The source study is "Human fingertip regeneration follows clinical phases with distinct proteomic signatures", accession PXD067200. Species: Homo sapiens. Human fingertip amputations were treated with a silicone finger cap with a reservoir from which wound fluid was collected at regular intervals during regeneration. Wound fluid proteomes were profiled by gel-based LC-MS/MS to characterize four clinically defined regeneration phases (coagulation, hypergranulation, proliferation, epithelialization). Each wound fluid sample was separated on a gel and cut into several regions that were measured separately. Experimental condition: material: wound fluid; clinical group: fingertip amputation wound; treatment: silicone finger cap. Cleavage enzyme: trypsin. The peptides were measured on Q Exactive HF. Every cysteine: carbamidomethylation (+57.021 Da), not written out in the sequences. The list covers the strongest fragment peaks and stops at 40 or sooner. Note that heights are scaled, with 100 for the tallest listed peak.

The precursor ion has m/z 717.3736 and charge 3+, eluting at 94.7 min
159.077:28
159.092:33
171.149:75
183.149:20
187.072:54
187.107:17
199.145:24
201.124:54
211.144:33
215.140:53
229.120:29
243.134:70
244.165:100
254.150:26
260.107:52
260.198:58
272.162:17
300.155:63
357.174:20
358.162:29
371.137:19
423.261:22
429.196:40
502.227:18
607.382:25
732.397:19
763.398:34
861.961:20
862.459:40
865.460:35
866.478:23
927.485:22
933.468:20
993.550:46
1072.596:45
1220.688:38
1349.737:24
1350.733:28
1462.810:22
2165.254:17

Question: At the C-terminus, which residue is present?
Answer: K, that is, lysine.

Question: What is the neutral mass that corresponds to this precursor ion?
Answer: It is 2149.099 Da, since (m/z − 1.00728) × 3 gives that value.

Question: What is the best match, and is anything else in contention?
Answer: ADLEMQIENLKEELAYLK
Reliability: 0.99
Alternative assignments: -

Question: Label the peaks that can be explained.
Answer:
159.077  a2
187.072  b2
260.198  y2
272.162  a3
300.155  b3
357.174  int IEN
358.162  int DLE
423.261  y3
429.196  b4
607.382  y5
865.460  y7
993.550  y8
1220.688  y10
1349.737  y11
1350.733  y11+i
1462.810  y12

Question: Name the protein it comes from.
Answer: Keratin, type I cytoskeletal 17 (KRT17, Q04695), residues 202 to 219.

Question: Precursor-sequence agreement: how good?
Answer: The calculated m/z comes out at 717.3732, for an error of +0.6 ppm.